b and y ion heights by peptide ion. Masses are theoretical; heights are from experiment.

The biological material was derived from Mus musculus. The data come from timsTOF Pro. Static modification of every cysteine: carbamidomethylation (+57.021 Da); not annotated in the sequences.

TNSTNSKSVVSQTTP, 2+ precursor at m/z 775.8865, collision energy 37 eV
303.1299=63.9 b3
318.1660=100.0 y3
404.1776=59.0 b4
446.2245=10.8 y4
518.2205=30.1 b5
605.2526=67.5 b6
733.3475=81.9 b7
820.3795=60.3 b8
919.4479=73.5 b9
1018.5164=68.7 b10
1033.5524=30.1 y10

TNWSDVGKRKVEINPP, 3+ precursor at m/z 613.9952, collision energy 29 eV
327.1663=29.2 y3
402.1772=17.1 b3
569.3406=26.4 y10(2+)
604.2361=10.7 b5
618.8748=26.4 y11(2+)
676.3882=17.1 y12(2+)
700.8677=22.2 b12(2+)
719.9042=32.4 y13(2+)
757.4097=50.4 b13(2+)
812.9439=60.6 y14(2+)
814.4312=100.0 b14(2+)
862.9576=33.8 b15(2+)
869.9654=25.0 y15(2+)
888.4210=5.1 b8

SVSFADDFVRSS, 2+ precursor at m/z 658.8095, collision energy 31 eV
349.1830=42.6 y3
421.2082=44.3 b4
448.2514=54.9 y4
492.2453=72.9 b5
595.3198=73.8 y5
607.2722=33.6 b6
710.3468=40.2 y6
722.2991=37.7 b7
825.3737=99.2 y7
869.3676=42.6 b8
896.4108=100.0 y8
1043.4792=50.8 y9

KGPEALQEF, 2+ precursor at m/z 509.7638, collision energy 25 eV
295.1288=21.1 y2
412.2191=17.8 b4
423.1874=28.3 y3
483.2562=32.5 b5
536.2715=16.9 y4
596.3402=71.4 b6
607.3086=22.6 y5
724.3988=100.0 b7
736.3512=8.4 y6
833.4039=11.4 y7
853.4414=64.2 b8

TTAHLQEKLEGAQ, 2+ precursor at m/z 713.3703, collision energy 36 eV
404.1776=21.9 y4
411.1987=43.0 b4
517.2617=36.0 y5
524.2827=100.0 b5
645.3566=77.2 y6
652.3413=40.4 b6
774.3992=31.6 y7
781.3839=36.0 b7
902.4578=48.2 y8
909.4789=32.4 b8
1015.5419=36.8 y9

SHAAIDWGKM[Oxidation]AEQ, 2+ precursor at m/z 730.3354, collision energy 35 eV
367.1725=100.0 b4
480.2565=56.1 b5
595.2834=68.1 b6
622.2865=25.3 y5
679.3080=42.8 y6
781.3628=40.6 b7
865.3873=67.0 y7
966.4792=13.2 b9
980.4142=37.4 y8